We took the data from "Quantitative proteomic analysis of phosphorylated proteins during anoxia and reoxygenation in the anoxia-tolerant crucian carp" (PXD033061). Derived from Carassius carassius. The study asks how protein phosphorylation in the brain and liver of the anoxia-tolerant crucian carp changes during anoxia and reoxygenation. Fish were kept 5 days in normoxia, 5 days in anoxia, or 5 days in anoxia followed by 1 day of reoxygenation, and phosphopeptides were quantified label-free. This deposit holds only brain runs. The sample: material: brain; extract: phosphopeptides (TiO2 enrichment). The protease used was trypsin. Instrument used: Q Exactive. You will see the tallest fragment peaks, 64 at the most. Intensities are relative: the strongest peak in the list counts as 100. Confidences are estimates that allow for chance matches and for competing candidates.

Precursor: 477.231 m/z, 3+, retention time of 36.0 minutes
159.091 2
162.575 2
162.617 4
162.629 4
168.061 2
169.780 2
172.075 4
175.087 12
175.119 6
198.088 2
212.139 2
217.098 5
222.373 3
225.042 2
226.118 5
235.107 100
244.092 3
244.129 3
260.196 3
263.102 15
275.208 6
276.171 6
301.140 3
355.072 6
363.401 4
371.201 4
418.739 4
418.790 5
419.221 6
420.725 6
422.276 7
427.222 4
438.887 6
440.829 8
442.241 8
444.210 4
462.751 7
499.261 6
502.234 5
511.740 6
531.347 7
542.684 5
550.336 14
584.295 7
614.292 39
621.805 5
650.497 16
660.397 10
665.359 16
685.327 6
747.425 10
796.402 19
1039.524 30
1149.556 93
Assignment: DFQDKMDQFKK
Est. probability: 99%
Molecular formula: C63H96N16O20S
Theoretical neutral mass: 1428.6708 Da
Matched intensity: 42%
Measured neutral mass: 1428.671 Da
Identified fragments:
y2	275.208
y3	422.276
y4	550.336
y5	665.359
y6	796.402
y7(2+)	462.751
y8	1039.524
y9(2+)	584.295
y10(3+)	438.887
b2	263.102
a2	235.107
internal QD	244.092
internal DK	244.129
internal FK	276.171